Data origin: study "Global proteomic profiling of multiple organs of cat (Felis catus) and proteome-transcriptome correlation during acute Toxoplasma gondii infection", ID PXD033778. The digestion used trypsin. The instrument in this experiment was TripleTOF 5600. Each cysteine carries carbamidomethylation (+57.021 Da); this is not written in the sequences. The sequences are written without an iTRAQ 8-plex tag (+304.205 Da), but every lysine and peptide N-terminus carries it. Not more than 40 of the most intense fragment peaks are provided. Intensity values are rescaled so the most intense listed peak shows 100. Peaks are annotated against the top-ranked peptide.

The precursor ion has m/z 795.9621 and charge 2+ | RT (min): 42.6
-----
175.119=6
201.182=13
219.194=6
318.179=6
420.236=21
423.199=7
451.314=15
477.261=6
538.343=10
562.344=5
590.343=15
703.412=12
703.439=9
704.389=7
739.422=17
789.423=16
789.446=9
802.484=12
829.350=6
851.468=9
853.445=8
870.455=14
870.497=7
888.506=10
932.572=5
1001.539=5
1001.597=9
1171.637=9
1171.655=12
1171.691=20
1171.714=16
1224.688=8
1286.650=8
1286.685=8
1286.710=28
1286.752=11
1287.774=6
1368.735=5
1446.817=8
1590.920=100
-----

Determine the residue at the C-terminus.
It is arginine (R).

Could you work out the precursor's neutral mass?
By the relation M = (m/z − 1.00728) × 2, M is 1589.910 Da.

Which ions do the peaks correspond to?
175.12 -> y1 +R, 789.42 -> y6, 888.51 -> y7 +V, 1001.60 -> y8 +I, 1171.69 -> y10 +GL, 420.24 -> b1 +D, 477.26 -> b2 +G, 590.34 -> b3 +L, 703.44 -> b4 +I, 802.48 -> b5 +V, 1287.77 -> b9, 870.50 -> y7-H2O, 562.34 -> a3, 1590.92 -> prec

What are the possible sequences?
DGLIVPIFQER
Estimated confidence: firm, 99%

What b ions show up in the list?
b1, b2, b3, b4, b5 and b9.

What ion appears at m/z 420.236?
mz=420.236; ion=b1; description=the first residue (D), charge 1+